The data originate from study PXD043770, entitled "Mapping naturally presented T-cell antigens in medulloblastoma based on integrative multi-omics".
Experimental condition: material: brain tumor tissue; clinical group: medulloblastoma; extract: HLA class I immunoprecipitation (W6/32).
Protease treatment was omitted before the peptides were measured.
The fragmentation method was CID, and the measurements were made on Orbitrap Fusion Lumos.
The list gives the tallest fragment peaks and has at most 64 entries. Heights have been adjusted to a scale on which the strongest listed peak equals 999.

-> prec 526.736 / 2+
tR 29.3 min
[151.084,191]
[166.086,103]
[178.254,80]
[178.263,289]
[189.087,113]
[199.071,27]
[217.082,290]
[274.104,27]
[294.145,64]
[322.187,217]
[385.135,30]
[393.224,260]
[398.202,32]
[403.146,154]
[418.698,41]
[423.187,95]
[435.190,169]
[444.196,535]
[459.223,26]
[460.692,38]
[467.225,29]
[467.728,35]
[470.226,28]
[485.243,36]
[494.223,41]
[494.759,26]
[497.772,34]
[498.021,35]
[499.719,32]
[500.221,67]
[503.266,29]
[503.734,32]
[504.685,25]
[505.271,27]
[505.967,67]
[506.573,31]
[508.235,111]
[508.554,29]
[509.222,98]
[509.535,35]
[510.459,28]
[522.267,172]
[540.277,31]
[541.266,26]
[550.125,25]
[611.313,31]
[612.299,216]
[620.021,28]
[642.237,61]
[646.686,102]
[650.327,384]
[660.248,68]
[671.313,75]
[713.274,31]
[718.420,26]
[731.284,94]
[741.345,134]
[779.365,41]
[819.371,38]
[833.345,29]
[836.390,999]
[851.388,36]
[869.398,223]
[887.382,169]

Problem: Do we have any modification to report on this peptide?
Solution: No, none to report.

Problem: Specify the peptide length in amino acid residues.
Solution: The peptide has 9 residues.

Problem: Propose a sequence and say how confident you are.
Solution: SEGEQEARF
Posterior probability: 99%

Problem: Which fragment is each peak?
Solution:
- 166.086: y1
- 322.187: y2
- 393.224: y3
- 522.267: y4
- 650.327: y5
- 779.365: y6
- 836.390: y7
- 418.698: y7^2
- 217.082: b2
- 274.104: b3
- 403.146: b4
- 660.248: b6
- 731.284: b7
- 887.382: b8
- 444.196: b8^2
- 199.071: b2-H2O
- 385.135: b4-H2O
- 642.237: b6-H2O
- 713.274: b7-H2O
- 435.190: b8-H2O^2
- 189.087: a2
- 485.243: internal QEAR

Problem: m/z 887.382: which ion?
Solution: Identity of m/z 887.382: b8 - the first 8 residues (SEGEQEAR), charge 1+.

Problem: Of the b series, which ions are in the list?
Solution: b2, b3, b4, b6, b7 and b8.

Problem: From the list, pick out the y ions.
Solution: y1, y2, y3, y4, y5, y6 and y7.